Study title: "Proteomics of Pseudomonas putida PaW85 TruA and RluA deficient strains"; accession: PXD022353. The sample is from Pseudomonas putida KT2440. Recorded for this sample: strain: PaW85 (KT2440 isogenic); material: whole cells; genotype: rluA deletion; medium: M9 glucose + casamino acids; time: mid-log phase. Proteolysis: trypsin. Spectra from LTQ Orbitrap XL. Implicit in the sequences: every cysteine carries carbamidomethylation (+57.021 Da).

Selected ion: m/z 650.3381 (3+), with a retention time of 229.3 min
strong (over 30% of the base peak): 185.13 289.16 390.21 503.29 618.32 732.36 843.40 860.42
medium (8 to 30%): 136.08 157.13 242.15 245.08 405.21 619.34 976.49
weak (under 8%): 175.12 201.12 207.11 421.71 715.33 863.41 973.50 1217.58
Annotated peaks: 136.08 immonium Y | 157.13 a2 | 175.12 y1 | 185.13 b2 | 242.15 int LQ | 245.08 int DE | 289.16 y3 | 390.21 y4 | 405.21 int AIGY | 421.71 y8-H2O^2+ | 503.29 y5 | 618.32 y6 | 619.34 b6 | 715.33 y7-NH3 | 732.36 y7 | 843.40 y8-NH3 | 860.42 y8 | 973.50 y9 | 976.49 b9 | 1217.58 y11
Hits:
  LAIGYTLDELQNDITGGR - 99%
PTMs: none | Theoretical neutral mass: 1947.9902 Da | Precursor error: +1.2 ppm | Matched intensity: 97% | Bond coverage: 11 of 17 | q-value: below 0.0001 | From protein: Carbamoyl phosphate synthase large chain (carB, Q88DU6) | Order not shown by the fragments: L1-A2, I3-T6, D8-E9